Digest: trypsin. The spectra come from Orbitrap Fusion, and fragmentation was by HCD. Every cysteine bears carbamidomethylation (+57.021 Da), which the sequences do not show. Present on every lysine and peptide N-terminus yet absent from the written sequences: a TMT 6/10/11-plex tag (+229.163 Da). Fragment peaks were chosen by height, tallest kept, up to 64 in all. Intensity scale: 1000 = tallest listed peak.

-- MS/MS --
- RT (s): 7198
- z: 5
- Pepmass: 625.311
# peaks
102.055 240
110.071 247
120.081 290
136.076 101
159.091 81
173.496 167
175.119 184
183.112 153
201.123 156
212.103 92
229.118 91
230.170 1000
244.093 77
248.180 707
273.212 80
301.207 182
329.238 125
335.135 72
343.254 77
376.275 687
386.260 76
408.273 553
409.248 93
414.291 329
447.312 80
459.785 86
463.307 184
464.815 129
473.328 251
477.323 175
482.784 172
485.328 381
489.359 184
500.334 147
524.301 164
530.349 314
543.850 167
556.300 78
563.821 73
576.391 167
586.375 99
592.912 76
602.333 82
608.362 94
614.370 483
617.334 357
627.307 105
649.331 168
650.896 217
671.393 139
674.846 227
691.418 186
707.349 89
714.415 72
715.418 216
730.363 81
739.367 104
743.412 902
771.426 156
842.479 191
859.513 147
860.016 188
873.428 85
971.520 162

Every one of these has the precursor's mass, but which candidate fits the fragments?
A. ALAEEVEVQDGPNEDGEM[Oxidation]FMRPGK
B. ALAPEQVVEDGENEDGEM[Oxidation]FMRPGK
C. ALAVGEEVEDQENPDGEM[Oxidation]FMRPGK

A, that is, ALAEEVEVQDGPNEDGEM[Oxidation]FMRPGK. Match counts for b and y ions: 13 for A, 9 for B and 9 for C.

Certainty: strong, 90%
Other candidates: ALAEEVEVQDGPNEDGEMFM[Oxidation]RPGK, very weak, 5%
Fragment assignments for the first candidate: 376.275 -> y(1) | 530.349 -> y(3) | 409.248 -> y(5)^2+ | 482.784 -> y(6)^2+ | 556.300 -> y(7)^2+ | 649.331 -> y(9)^2+ | 301.207 -> b(1) | 414.291 -> b(2) | 485.328 -> b(3) | 614.370 -> b(4) | 743.412 -> b(5) | 842.479 -> b(6) | 971.520 -> b(7) | 524.301 -> y(7)-CH4SO^2+ | 617.334 -> y(9)-CH4SO^2+ | 273.212 -> a(1) | 586.375 -> a(4) | 715.418 -> a(5) | 102.055 -> immonium E | 120.081 -> immonium F | 230.170 -> cleaved tag